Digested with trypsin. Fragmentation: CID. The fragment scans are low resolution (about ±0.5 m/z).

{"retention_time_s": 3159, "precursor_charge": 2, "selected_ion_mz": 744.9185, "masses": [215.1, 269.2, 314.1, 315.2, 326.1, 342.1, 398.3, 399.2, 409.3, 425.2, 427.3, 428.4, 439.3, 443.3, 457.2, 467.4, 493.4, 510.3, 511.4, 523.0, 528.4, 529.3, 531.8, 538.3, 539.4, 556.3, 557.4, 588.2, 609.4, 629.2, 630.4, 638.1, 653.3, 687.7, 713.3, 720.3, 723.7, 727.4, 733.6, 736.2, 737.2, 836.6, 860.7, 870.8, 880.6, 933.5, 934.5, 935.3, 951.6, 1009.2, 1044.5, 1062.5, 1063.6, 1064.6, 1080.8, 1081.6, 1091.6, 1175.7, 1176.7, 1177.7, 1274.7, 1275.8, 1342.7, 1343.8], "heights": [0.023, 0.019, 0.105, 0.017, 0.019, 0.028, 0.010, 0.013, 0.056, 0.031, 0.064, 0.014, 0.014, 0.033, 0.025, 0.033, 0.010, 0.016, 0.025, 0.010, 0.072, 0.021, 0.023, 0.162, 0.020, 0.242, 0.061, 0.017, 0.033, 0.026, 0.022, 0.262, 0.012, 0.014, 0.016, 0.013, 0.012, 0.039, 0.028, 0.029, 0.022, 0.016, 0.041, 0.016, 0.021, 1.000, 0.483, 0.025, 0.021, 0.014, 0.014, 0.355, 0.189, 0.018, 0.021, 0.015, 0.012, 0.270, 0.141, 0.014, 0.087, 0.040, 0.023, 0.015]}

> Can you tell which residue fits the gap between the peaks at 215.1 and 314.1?
The spacing comes out at 99.0. That corresponds to valine (V), residue mass 99.1.

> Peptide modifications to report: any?
Negative.

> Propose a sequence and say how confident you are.
TLVLEPVQAEYVK (prob. 99%)

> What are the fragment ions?
- y4, 538.3
- y5, 609.4
- y8, 933.5
- y8^2, 467.4
- y9, 1062.5
- y9^2, 531.8
- y10, 1175.7
- y11, 1274.7
- y11^2, 638.1
- b2, 215.1
- b3, 314.1
- b4, 427.3
- b5, 556.3
- b8, 880.6
- b9, 951.6
- b10, 1080.8
- b12, 1342.7
- a5, 528.4
- b4 13C, 428.4
- y4 13C, 539.4
- b5 13C, 557.4
- y8 13C, 934.5
- b10 13C, 1081.6
- y10 13C, 1176.7
- y11 13C, 1275.8
- b12 13C, 1343.8

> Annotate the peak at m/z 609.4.
m/z: 609.4 | Ion: y5 | Description: the last 5 residues (AEYVK), charge 1+

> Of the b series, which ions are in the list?
b2, b3, b4, b5, b8, b9, b10 and b12.

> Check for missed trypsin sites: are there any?
Zero missed sites.